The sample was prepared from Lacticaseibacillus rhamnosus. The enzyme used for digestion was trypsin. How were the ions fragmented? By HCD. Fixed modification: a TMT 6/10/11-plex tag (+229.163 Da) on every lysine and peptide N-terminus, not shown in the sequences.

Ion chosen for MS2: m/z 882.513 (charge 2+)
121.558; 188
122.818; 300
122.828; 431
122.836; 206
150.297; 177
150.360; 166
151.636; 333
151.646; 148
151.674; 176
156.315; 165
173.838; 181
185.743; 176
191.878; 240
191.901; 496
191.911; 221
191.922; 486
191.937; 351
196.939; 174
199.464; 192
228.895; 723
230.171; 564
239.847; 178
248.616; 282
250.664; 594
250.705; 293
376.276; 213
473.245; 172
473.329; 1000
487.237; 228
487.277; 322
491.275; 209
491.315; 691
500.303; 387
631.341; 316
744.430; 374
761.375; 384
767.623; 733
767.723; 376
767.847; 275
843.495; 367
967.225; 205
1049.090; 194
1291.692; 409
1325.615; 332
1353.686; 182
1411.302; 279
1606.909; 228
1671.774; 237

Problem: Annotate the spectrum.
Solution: 230.17 cleaved tag, 376.28 y1+, 473.33 y2+, 500.30 b3+, 631.34 b4+, 744.43 b5+, 843.50 b6+, 1291.69 b10+

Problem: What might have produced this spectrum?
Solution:
1) NGVMLVTFAEPK (99%)

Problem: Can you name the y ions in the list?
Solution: y1 and y2.

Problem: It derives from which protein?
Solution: Tyrosine-protein kinase CpsD (CYJ91_08570, A0AAP8LVZ0), residues 22 to 33 (shared; other genes: 1).

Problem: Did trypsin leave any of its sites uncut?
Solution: No, none.

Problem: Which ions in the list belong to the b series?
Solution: b3, b4, b5, b6 and b10.